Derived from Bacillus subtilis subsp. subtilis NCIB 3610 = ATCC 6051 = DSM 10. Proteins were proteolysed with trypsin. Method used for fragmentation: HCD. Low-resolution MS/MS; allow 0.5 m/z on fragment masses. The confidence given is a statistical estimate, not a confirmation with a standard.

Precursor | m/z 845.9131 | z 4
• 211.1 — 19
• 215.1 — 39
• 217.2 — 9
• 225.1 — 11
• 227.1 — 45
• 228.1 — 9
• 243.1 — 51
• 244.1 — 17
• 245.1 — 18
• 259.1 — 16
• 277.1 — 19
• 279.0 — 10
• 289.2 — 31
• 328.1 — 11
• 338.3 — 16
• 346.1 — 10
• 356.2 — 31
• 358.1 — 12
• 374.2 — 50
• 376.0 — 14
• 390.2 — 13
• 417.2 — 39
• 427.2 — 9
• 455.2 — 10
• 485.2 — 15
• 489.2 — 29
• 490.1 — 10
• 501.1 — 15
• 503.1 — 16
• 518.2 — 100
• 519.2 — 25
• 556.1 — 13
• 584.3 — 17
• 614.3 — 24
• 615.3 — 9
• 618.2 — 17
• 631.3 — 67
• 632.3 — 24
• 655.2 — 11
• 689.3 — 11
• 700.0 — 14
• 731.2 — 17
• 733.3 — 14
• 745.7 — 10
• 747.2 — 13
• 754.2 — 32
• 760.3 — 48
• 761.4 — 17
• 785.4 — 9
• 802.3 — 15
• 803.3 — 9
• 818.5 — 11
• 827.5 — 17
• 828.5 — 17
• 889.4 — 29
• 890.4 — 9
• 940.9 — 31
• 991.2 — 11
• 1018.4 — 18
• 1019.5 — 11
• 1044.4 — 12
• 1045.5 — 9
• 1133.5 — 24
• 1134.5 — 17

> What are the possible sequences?
ELLFEVANQLENTPEFPLYDEEELTQNR, 99%

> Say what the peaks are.
y2: 289.2
y3: 417.2
y4: 518.2
y5: 631.3
y6: 760.3
y7: 889.4
y8: 1018.4
y9: 1133.5
y13^2: 827.5
y16^2: 991.2
b2: 243.1
b3: 356.2
b4: 503.1
b7: 802.3
b9: 1044.4
b4-H2O: 485.2
a2: 215.1
a3: 328.1
b5-H2O or y5-NH3: 614.3
y4 13C: 519.2
y6 13C: 761.4
b7 13C: 803.3
y7 13C: 890.4
y8 13C: 1019.5
b9 13C: 1045.5
y9 13C: 1134.5